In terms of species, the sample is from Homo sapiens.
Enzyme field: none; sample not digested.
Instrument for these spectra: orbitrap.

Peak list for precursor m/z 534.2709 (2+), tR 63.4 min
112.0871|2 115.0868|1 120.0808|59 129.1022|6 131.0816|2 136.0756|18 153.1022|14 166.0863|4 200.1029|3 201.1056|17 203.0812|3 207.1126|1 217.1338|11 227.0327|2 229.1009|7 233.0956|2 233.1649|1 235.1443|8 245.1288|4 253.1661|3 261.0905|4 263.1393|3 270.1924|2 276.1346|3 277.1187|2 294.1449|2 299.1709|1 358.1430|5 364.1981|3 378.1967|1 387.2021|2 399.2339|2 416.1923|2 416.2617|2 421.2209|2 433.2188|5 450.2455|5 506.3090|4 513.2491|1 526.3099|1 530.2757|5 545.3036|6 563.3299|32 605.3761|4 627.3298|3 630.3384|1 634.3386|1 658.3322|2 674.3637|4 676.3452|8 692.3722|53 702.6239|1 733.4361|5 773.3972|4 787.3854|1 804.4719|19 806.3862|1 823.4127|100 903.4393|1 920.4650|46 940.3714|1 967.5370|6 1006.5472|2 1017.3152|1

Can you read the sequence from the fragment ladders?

The precursor ion (m/z 534.2709, charge 2+) has a neutral mass of 1066.527 Da.

y series from the C-terminal end, starting value H2O + H+ (19.018):
y1 166.0863: +147.0685 = F
y2 294.1449: +128.0586 = Q
y3 450.2455: +156.1006 = R
y4 563.3299: +113.0844 = L/I
y5 692.3722: +129.0423 = E
y6 823.4127: +131.0405 = M
y7 920.4650: +97.0523 = P
MH+ minus the last y ion: 147.07 = F

The assignment is FPMELRQF, and calculation gives its mass as 1066.527 Da. Note that the steps do not separate L from I.

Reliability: 0.99
Fragment annotation: y6 (823.4127), imm. F (120.0808), y5 (692.3722), y7 (920.4650), y4 (563.3299), internal PM-CO (201.1056), a2 (217.1338), internal PM (229.1009), internal PME (358.1430), internal MELR (530.2757), y3-NH3 (433.2188), y3 (450.2455), y5-H2O (674.3637), internal ME (261.0905), y1 (166.0863), b2 (245.1288), internal PMELR (627.3298), y2-H2O (276.1346), y2-NH3 (277.1187), y2 (294.1449), imm. R-NH3 (112.0871), internal LR (270.1924), internal ELR (399.2339), internal ME-CO (233.0956), y7-NH3 (903.4393), y6-NH3 (806.3862)
Likely co-fragmented peptide: VYAQVARLF (2+, m/z 533.81): b2 (263.1393), y4 (506.3090), y5 (605.3761), y6 (733.4361), y7 (804.4719), y8 (967.5370)